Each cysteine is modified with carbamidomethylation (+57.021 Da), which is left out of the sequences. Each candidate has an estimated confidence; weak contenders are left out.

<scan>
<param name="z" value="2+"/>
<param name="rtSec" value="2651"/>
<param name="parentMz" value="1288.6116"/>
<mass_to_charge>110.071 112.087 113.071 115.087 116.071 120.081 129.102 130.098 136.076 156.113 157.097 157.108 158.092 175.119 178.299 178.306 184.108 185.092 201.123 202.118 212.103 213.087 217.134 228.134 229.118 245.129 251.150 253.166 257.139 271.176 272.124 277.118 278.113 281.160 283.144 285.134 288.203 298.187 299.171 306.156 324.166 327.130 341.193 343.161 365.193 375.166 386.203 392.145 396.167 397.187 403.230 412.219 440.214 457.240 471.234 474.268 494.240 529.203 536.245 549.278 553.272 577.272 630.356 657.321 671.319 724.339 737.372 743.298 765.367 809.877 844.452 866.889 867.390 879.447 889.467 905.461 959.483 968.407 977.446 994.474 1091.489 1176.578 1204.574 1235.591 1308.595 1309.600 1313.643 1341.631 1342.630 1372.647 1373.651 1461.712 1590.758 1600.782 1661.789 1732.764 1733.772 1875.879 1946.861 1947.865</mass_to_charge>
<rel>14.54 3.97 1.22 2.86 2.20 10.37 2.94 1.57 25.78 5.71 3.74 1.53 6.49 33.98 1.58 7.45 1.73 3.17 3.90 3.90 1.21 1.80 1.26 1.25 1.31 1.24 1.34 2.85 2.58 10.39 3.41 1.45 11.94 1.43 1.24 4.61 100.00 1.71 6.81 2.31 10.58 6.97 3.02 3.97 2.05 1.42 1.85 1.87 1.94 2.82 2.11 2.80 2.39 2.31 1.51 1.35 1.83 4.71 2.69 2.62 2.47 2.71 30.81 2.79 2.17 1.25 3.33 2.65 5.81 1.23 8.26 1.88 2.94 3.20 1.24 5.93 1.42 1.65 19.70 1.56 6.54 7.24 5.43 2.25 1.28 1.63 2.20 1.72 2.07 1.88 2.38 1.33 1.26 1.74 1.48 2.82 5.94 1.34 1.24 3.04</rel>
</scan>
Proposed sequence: GGYFPSRPDNIHFEDVDGVADIR
Confidence in the match: 0.99
Other possibilities: -
Modifications: none; Elemental formula: C114H166N32O37; Theoretical neutral mass: 2575.2092 Da; Intensity explained: 78%; Protein: Tyrosinase copper-binding domain-containing protein (O3P69_015327, A0AAW0T520); Residues: 282-304; Protein's organism: Scylla paramamosain; Measured neutral mass: 2575.209 Da; Specificity: one end was not made by the enzyme
Ion assignments: y1 +R = 175.12; y2 +I = 288.20; y3 +D = 403.23; y4 +A = 474.27; y6 +GV = 630.36; y8 +VD = 844.45; y9 +D = 959.48; y11 +FE = 1235.59; y12 +H = 1372.65; b3 +GGY = 278.11; b7 = 765.37; b9 +PD = 977.45; b10 +N = 1091.49; b11 +I = 1204.57; b12 +H = 1341.63; b12(2+) = 671.32; b15 +FED = 1732.76; b15(2+) = 866.89; b17 +VD = 1946.86; y1-H2O = 157.11; y1-NH3 = 158.09; y2-NH3 = 271.18; y3-NH3 = 386.20; y4-NH3 = 457.24; a7 = 737.37; a11 = 1176.58; a12 = 1313.64; GV-CO internal = 129.10; GV internal = 157.10; PS internal = 185.09; DI-CO internal = 201.12; PD internal = 213.09; FP-CO internal = 217.13; NI internal = 228.13; DI internal = 229.12; FP internal = 245.13; IH internal = 251.15; HF-CO internal = 257.14; VDG internal = 272.12; FE internal = 277.12; HF internal = 285.13; PDN internal = 327.13; PSR internal = 341.19; DNI internal = 343.16; NIH internal = 365.19; FED internal = 392.15; PDNI internal = 440.21; HFED internal = 529.20; PSRPD internal = 553.27; PDNIH internal = 577.27; PDNIHF internal = 724.34; imm H = 110.07; imm R-NH3 = 112.09; imm F = 120.08; imm Y = 136.08; b15(2+) M+1 = 867.39; b12 M+1 = 1342.63; y12 M+1 = 1373.65

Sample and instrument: Taxonomy: Scylla paramamosain. Protease: trypsin. Instrument: Orbitrap Fusion Lumos (fragmentation by HCD).